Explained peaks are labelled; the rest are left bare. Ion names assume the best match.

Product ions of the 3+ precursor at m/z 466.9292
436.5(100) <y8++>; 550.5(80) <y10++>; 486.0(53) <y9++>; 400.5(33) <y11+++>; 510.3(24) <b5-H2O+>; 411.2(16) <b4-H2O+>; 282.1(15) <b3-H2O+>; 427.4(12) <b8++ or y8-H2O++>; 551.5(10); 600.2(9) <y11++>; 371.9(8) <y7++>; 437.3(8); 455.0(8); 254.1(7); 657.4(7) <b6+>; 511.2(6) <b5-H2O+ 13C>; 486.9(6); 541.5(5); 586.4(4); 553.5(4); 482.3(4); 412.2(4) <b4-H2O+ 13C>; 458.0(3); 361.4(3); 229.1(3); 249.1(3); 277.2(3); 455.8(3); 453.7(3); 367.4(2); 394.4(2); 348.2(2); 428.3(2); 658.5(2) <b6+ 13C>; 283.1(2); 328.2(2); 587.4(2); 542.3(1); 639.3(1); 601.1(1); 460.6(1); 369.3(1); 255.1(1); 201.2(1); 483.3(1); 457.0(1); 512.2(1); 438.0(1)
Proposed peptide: EAVEVEPVLKGTK [probable, 90%]
PTMs: none; Molecular formula: C62H107N15O21; Precursor error: -7.7 ppm; Intensity explained: 78%; Backbone bonds with an ion: 5 of 12; Protein: 38 kDa ribosome-associated protein (Rap38, Q6Y682); Taxon: Chlamydomonas reinhardtii; Measured neutral mass: 1397.766 Da; Residues the ladder does not order: E1-A2, P7-K13

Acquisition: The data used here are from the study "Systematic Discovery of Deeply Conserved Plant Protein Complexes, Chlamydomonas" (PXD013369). Origin (species): Chlamydomonas reinhardtii. Sample conditions: run type: fraction series; strain: UTEX 2337 (cell wall-less); material: whole cells; extract: nuclear extract (CelLytic PN kit); method: size exclusion fractionation (BioSep-SEC-s4000), Orbitrap Fusion; fraction: 34. The digestion used trypsin. MS2 resolution: low (0.5 m/z tolerance).